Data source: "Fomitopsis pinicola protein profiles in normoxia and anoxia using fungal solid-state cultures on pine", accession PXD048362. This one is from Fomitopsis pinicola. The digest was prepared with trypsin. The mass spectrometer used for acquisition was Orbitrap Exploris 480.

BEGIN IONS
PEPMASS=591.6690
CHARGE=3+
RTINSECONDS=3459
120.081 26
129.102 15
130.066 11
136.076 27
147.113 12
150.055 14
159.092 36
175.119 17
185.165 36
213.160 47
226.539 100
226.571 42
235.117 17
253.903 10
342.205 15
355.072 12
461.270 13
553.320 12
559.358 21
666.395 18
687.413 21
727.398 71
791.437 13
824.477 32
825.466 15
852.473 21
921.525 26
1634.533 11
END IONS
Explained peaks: y1 +R (175.12); y5 (559.36); y6 +Q (687.41); y7 +H (824.48); y8 +P (921.53); y8++ (461.27); b5 (553.32); b6 +L (666.40); b7 +W (852.47); b14-NH3++ (791.44); immonium W (159.09)
Proposed sequence: RPGIELWPHQLIASR
Match probability: 0.99
Modifications: none
Formula: C81H129N25O20
Theoretical neutral mass: 1771.9846 Da
Share of listed intensity explained: 33%
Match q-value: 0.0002
Residues the ladder does not order: R1-E5, L11-S14